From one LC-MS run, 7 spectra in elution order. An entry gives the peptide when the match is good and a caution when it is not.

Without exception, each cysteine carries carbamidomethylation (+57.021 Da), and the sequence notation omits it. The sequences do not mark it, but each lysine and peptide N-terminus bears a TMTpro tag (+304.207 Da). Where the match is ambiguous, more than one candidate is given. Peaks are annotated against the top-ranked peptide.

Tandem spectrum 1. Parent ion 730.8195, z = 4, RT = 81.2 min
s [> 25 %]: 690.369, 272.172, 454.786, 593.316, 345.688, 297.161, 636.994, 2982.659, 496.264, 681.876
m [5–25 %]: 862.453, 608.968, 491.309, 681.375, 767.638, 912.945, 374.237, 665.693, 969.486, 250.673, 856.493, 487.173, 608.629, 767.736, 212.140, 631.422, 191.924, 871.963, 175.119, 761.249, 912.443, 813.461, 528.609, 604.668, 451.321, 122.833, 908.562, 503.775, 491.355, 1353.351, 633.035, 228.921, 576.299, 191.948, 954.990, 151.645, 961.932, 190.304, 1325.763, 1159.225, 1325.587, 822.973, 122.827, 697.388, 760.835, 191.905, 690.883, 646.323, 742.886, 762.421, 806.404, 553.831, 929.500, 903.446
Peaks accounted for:
690.369,y6
454.786,b6-98^2
593.316,y5
345.688,y6^2
297.161,y5^2
496.264,y4
631.422,b3
175.119,y1
908.562,b6-98
503.775,b6^2
742.886,b12-98^2
553.831,b8-98^2
929.500,y9-98
Hits: {"GLRPPT(ph)PTPS(ph)GGSGS(ph)GS(ph)LPPPSHR": "35%", "GLRPPT(ph)PTPS(ph)GGS(ph)GSGS(ph)LPPPSHR": "20%", "GLRPPT(ph)PT(ph)PSGGSGS(ph)GS(ph)LPPPSHR": "10%", "GLRPPT(ph)PTPS(ph)GGS(ph)GS(ph)GSLPPPSHR": "5%", "none of these": "30%"}
The peaks do not settle the modification site.
Precursor neutral mass: 2919.249 Da

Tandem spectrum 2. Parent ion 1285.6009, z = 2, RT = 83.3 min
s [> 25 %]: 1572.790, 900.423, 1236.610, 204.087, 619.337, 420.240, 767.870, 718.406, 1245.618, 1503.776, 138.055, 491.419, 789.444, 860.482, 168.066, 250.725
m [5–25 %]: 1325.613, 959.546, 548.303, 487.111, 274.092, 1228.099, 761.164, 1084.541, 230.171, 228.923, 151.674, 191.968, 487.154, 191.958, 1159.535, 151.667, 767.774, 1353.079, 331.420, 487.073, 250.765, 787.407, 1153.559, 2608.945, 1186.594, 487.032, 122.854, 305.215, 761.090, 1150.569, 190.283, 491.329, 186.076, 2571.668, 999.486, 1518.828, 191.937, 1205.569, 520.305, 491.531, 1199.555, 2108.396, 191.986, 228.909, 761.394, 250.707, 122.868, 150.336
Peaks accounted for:
1572.790,b14-98
900.423,y9
1236.610,prec-98^2
619.337,b4
420.240,b1
718.406,b5
1503.776,b13
789.444,b6
860.482,b7
959.546,b8
548.303,b3
1084.541,b20-98^2
305.215,tag ion
999.486,b18-98^2
520.305,a3
Hits: {"DGAAVAAVSADRDS(ph)PPCAGLNAT": "98%"}
Intensity explained: 40%
Bonds covered: 9 of 22
Precursor neutral mass: 2569.187 Da

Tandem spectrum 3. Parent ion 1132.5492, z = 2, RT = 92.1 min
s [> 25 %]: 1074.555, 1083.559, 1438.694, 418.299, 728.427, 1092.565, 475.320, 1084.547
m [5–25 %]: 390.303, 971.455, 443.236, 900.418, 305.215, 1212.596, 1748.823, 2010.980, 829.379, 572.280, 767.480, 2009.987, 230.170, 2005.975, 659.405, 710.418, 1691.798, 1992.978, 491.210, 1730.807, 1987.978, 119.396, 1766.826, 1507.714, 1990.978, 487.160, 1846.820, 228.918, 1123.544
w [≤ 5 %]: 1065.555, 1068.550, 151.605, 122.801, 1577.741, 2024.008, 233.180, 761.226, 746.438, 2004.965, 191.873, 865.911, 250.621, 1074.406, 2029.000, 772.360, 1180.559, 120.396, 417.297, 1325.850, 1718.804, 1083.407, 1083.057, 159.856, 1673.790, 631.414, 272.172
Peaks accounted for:
1083.559,prec-98^2
1438.694,y15
418.299,b1
728.427,b5-98
475.320,b2
1084.547,y12
390.303,a1
971.455,y11
443.236,y5
900.418,y10
305.215,tag ion
1212.596,y13
1748.823,y19-98
829.379,y9
572.280,y6
659.405,b4
1691.798,y18-98
1507.714,y16-98
1123.544,prec-18^2
772.360,y8
1180.559,b8
631.414,a4
272.172,y2
Hits: {"LGPSS(ph)PEQLAAGAEEGGGPR": "99%"}
Intensity explained: 58%
Bonds covered: 13 of 19
Precursor neutral mass: 2263.084 Da

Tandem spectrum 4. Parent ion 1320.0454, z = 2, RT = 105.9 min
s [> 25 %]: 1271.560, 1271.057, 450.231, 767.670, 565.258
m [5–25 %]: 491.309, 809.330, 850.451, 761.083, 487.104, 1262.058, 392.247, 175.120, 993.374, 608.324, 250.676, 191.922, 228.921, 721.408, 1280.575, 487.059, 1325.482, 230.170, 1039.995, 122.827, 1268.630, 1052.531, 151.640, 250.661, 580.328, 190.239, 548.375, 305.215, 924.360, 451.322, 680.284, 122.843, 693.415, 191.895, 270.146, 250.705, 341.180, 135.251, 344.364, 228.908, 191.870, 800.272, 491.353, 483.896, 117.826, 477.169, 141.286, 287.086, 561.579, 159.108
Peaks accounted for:
1271.560,prec-98^2 13C
1271.057,prec-98^2
450.231,y4
565.258,y5
809.330,y7
850.451,b5
392.247,b1
175.120,y1
993.374,y9-98
608.324,b3
721.408,b4
1268.630,b9-18
1052.531,b7
580.328,a3
305.215,tag ion
924.360,y8
680.284,y6
693.415,a4
Hits: {"SSELETTSFFDS(ph)DEDDSTSR": "90%", "SSELETTS(ph)FFDSDEDDSTSR": "5%"}
The peaks do not settle the modification site.
Intensity explained: 51%
Bonds covered: 11 of 19
Precursor neutral mass: 2638.076 Da

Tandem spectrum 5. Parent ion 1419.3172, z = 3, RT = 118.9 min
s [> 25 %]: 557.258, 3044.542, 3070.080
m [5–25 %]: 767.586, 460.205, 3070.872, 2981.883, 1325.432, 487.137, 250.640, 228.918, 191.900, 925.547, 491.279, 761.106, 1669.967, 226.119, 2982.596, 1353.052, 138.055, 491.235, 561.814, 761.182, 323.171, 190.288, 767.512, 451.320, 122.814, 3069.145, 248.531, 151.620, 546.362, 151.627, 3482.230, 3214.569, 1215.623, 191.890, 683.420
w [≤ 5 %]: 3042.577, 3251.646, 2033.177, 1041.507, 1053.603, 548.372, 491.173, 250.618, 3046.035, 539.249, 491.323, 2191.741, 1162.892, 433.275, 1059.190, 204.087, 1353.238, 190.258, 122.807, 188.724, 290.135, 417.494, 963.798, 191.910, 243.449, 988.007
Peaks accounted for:
557.258,y5
460.205,y4
925.547,b5
561.814,b8-98^2
323.171,int(QPP)
546.362,b2
683.420,b3
1053.603,b7
539.249,y5-18
433.275,b1
Hits: {"QLHIEGAS(ph)LELS(ph)DDDTESKTSDVNDTQPPQSE with an M+2 precursor": "15%", "QLHIEGAS(ph)LELSDDDTESKTS(ph)DVNDTQPPQSE with an M+2 precursor": "15%", "QLHIEGAS(ph)LELSDDDTES(ph)KTSDVNDTQPPQSE with an M+2 precursor": "15%", "QLHIEGAS(ph)LELSDDDTESKTSDVNDT(ph)QPPQSE with an M+2 precursor": "10%", "none of these": "45%"}
The peaks do not settle the modification site.
Precursor neutral mass: 4254.930 Da (M+2 peak)

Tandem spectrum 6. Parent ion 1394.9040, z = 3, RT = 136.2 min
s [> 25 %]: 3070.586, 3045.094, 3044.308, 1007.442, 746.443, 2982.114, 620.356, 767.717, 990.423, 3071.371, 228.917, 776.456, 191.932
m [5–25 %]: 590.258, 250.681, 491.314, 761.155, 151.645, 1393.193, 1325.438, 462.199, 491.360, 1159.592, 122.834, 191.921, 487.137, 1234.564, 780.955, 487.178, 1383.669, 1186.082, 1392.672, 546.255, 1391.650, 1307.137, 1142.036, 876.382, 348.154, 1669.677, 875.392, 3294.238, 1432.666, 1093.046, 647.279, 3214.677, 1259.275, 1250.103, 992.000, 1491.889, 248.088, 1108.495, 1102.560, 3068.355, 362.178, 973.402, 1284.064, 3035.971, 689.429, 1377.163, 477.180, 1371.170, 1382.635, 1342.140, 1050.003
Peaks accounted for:
1007.442,y9
746.443,b8^2
620.356,b3
990.423,y9-17
776.456,b4
590.258,int(PYSNQ)
462.199,int(PYSN)
780.955,b9-98^2
546.255,y5
1142.036,b15-98^2
348.154,int(PYS)
1669.677,y15-18
647.279,int(PYSNQG)
1491.889,b8
248.088,y2
1050.003,b13^2
Hits: {"SLDRPAKDS(ph)EGS(ph)SDS(ph)DADELAT(ph)PYSNQGLDN": "30%", "SLDRPAKDS(ph)EGSS(ph)DS(ph)DADELAT(ph)PYSNQGLDN": "25%", "SLDRPAKDS(ph)EGS(ph)S(ph)DS(ph)DADELATPYSNQGLDN": "15%", "SLDRPAKDS(ph)EGS(ph)S(ph)DSDADELAT(ph)PYSNQGLDN": "10%", "none of these": "20%"}
The peaks do not settle the modification site.
Precursor neutral mass: 4181.690 Da

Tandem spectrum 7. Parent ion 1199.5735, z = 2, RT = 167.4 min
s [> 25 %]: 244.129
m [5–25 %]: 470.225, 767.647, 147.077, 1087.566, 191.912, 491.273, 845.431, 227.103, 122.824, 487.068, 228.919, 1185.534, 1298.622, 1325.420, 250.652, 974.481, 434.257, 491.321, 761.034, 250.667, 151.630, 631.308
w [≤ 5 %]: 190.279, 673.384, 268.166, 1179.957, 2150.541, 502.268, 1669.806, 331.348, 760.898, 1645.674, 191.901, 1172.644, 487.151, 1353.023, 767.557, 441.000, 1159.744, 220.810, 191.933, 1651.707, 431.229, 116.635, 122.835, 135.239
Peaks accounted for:
244.129,y2
470.225,y4
147.077,y1
1087.566,b8-98
491.273,b2
845.431,b6-98
227.103,y2-17
1185.534,b8
1298.622,b9
974.481,b7-98
434.257,b1
631.308,int(PLGYAE)
673.384,b4-98
268.166,int(PLG)
502.268,int(PLGYA)
431.229,int(PLGY)
Hits: {"EGS(ph)LGDELLPLGYAEPEPQ": "99%"}
Intensity explained: 58%
Bonds covered: 7 of 18
Precursor neutral mass: 2397.132 Da

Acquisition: Sample origin: Mus musculus. Experimental condition: material: whole brain; time: postnatal day 21; extract: phosphopeptide immunoaffinity enrichment. Digestion was done with trypsin. Mass spectrometer Orbitrap Fusion, fragmentation HCD.